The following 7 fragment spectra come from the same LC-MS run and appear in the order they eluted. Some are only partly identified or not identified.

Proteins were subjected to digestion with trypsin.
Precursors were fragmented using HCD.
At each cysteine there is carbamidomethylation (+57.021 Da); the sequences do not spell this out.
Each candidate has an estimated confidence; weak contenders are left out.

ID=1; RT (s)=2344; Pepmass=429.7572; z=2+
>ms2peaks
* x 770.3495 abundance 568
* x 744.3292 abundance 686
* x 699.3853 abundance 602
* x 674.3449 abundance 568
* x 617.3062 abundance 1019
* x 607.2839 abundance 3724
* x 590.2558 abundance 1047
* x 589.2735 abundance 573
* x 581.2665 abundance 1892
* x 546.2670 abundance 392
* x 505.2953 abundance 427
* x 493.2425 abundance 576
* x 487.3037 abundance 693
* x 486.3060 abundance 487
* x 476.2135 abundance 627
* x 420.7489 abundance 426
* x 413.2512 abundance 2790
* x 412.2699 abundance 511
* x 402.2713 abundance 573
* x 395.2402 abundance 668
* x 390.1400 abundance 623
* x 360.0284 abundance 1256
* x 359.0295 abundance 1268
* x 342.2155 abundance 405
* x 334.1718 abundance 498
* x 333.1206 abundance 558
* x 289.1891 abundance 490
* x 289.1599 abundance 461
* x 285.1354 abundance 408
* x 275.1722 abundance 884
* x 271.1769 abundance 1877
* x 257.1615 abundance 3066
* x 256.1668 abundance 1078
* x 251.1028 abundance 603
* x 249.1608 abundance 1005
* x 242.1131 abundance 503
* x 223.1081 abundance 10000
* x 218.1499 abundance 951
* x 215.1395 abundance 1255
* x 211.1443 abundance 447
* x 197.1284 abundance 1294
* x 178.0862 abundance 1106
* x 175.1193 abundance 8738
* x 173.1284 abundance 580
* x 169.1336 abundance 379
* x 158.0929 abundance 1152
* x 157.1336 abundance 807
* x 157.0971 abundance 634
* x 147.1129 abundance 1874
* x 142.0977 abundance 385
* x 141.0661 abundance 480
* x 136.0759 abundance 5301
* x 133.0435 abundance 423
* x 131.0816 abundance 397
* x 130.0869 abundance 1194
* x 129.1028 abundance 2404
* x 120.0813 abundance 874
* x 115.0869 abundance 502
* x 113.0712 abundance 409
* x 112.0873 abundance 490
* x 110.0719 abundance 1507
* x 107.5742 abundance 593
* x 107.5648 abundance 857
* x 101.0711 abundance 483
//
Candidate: unassigned

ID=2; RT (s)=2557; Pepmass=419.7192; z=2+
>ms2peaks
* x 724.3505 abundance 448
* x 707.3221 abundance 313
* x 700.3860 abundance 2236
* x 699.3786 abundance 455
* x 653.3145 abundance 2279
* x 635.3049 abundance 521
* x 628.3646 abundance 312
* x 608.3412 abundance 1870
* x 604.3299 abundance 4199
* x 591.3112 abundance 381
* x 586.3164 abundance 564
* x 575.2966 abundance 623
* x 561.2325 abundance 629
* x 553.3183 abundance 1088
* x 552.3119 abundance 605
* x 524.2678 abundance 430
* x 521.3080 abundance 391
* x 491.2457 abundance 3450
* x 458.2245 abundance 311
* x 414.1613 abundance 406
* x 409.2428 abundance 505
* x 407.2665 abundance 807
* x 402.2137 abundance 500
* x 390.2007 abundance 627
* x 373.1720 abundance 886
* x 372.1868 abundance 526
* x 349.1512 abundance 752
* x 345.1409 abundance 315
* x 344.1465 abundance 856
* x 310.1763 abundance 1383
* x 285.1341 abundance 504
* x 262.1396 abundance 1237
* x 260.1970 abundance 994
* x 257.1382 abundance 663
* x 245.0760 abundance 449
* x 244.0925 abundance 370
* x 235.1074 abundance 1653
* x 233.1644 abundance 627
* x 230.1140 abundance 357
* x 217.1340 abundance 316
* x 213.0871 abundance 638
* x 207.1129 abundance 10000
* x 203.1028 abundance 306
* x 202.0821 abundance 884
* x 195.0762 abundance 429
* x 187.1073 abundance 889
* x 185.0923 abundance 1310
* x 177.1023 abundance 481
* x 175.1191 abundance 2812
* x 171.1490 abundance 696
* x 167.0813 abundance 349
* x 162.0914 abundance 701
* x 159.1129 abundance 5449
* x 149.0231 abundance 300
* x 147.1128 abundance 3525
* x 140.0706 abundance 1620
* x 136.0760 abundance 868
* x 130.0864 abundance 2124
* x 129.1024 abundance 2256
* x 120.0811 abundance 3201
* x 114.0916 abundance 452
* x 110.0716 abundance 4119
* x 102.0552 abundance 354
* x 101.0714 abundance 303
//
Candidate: unidentified

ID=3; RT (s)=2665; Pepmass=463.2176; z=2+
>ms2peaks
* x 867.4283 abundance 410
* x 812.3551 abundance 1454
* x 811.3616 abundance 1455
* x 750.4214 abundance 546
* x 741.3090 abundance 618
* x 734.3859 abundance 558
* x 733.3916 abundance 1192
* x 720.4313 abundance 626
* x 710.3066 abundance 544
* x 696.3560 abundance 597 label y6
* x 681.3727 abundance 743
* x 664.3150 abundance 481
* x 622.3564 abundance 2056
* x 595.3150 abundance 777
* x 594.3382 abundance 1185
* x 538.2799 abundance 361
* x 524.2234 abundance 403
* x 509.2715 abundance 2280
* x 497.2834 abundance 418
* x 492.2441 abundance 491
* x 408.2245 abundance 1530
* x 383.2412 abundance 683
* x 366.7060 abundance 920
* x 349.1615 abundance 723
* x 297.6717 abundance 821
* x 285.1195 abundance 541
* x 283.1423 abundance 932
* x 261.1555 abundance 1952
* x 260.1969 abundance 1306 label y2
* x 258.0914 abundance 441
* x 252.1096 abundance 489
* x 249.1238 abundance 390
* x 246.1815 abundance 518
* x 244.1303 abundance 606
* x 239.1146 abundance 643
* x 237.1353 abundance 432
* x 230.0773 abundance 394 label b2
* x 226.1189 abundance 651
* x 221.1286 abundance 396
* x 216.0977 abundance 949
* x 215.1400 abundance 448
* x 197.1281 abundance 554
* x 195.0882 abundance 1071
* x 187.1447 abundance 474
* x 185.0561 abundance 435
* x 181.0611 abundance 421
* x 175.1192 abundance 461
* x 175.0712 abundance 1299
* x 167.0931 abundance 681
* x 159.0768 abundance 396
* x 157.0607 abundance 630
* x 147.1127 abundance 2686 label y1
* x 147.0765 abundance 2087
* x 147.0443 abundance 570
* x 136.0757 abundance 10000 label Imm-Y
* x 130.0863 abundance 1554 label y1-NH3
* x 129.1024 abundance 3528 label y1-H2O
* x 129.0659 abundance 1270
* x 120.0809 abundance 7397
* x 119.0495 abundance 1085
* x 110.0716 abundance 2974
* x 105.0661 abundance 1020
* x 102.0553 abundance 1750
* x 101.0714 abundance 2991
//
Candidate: DNTGYDLK
Estimated probability: 0.85
Could also be: something unlisted, probability 0.15
Formula: C39H60N10O16 | Backbone bonds with an ion: 3 of 7 | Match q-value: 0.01

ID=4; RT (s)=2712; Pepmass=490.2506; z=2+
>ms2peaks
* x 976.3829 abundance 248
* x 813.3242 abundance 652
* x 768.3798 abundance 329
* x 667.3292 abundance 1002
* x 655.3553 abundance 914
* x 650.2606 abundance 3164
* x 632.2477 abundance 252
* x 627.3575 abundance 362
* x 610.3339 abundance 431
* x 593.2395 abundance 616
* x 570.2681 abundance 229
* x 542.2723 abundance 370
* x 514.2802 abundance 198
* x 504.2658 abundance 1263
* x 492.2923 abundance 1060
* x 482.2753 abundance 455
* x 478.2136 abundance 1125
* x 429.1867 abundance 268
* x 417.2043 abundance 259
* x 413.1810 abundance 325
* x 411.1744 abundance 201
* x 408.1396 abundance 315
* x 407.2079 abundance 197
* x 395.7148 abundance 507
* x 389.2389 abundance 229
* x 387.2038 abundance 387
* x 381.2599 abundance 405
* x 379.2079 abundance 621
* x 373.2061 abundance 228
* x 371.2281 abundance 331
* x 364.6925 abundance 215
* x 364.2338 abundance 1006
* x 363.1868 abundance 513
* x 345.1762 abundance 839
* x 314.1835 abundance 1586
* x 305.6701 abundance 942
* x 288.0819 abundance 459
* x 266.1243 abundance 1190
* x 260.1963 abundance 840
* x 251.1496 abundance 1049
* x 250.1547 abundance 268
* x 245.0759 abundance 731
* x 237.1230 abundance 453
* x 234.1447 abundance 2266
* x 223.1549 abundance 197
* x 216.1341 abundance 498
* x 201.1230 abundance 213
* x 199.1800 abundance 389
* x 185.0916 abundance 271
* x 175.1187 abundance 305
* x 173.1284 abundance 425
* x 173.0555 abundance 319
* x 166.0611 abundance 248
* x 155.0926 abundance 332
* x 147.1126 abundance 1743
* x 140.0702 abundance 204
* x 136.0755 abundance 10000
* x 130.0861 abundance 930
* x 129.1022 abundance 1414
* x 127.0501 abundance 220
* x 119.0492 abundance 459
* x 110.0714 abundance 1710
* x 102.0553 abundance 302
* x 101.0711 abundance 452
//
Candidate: unknown
Several fragments fit a peptide of similar m/z: LLHQYYGDDESK/3 at m/z 489.90, with 147.1126: y1; 234.1447: y2; 363.1868: y3; 364.2338: b3; 478.2136: y4; 492.2923: b4; 593.2395: y5; 650.2606: y6; 655.3553: b5; 813.3242: y7; 976.3829: y8

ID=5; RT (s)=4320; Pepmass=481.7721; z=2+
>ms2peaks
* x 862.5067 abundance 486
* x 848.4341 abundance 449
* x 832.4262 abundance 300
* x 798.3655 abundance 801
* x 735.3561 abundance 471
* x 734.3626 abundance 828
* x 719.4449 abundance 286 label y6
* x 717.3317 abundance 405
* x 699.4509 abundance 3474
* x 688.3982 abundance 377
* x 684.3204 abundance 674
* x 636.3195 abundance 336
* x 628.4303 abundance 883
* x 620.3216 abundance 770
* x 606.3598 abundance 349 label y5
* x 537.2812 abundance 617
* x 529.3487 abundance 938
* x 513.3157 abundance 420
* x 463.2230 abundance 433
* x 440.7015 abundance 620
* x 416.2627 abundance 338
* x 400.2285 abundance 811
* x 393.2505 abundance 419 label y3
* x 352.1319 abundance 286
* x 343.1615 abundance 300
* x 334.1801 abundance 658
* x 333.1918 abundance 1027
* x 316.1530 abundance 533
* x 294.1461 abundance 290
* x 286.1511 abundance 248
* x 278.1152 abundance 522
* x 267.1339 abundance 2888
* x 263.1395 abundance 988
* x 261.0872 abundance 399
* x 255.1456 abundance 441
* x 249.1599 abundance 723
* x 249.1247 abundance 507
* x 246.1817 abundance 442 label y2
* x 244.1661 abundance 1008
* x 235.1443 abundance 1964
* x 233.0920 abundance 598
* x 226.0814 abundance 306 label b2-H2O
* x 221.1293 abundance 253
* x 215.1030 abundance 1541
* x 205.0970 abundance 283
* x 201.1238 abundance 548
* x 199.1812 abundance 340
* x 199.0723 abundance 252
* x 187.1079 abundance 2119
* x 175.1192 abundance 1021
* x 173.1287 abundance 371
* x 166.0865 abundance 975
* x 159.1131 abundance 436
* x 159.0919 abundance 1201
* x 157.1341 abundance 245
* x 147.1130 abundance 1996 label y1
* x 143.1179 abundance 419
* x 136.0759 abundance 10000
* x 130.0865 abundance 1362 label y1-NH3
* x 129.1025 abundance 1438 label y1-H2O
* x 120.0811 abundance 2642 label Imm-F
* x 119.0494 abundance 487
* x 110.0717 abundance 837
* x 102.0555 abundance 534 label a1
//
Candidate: ENLNVFVK
Estimated probability: 0.85
Could also be: something unlisted, probability 0.15
Formula: C44H71N11O13 | Backbone bonds with an ion: 5 of 7 | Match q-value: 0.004

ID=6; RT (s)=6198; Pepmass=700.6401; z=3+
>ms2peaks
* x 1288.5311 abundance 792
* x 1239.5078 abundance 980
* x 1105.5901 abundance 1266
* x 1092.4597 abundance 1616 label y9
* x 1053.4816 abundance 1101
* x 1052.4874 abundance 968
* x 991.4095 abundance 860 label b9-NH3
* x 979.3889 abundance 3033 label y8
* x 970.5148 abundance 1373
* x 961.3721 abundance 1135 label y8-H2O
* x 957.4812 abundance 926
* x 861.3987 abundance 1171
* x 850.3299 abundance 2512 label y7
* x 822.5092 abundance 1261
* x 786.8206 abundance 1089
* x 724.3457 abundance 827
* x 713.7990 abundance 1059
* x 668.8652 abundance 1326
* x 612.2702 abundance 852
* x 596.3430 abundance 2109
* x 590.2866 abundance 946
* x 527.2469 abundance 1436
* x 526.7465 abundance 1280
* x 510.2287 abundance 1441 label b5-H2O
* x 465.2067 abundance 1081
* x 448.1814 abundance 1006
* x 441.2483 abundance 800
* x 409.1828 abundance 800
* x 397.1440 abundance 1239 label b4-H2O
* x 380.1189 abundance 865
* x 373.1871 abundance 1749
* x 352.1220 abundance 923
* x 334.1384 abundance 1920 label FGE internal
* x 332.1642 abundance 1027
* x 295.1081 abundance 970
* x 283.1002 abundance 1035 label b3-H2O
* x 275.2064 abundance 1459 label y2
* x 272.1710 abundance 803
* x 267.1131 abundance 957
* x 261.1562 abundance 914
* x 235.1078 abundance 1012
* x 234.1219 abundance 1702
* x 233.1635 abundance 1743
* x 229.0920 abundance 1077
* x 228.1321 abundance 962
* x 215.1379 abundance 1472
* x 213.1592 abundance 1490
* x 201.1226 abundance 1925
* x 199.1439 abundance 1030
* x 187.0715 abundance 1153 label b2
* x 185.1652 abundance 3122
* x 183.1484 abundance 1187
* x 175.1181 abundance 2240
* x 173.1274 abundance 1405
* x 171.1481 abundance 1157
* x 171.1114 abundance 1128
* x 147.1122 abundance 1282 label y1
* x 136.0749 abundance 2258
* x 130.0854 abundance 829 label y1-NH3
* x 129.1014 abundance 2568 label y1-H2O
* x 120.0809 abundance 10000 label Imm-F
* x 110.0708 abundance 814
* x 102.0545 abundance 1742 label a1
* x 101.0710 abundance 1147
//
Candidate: EGNNLFGEFLEDDDDDKK
Estimated probability: 0.90
Could also be: -
Formula: C89H130N22O37 | Backbone bonds with an ion: 6 of 17 | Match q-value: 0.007

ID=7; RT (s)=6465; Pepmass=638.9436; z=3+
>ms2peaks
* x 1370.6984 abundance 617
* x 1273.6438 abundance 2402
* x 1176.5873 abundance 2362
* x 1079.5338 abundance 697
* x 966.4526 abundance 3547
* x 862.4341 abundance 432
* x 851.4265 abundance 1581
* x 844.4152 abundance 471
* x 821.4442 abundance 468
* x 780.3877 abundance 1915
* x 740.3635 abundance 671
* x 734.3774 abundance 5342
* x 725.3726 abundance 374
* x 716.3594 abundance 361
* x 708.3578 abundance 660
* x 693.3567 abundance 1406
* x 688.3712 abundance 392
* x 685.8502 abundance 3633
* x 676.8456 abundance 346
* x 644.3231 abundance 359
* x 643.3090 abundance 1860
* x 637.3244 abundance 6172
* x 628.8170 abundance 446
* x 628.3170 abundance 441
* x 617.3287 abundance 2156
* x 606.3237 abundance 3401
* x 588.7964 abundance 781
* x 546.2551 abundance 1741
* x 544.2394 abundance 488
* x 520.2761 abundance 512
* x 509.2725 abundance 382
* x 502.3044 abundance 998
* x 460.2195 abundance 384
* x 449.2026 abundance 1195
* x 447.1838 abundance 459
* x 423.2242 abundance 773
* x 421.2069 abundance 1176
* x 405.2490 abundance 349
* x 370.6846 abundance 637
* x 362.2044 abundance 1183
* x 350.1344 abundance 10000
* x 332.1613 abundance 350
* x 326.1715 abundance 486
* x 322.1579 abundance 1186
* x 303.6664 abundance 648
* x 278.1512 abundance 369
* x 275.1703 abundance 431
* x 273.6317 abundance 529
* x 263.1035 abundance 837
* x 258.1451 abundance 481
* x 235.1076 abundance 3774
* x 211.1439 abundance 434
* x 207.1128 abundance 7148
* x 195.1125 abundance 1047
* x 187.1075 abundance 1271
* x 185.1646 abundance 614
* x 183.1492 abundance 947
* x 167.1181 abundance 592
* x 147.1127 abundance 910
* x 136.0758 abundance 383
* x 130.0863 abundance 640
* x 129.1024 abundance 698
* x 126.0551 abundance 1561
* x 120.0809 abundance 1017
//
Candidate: no peptide assigned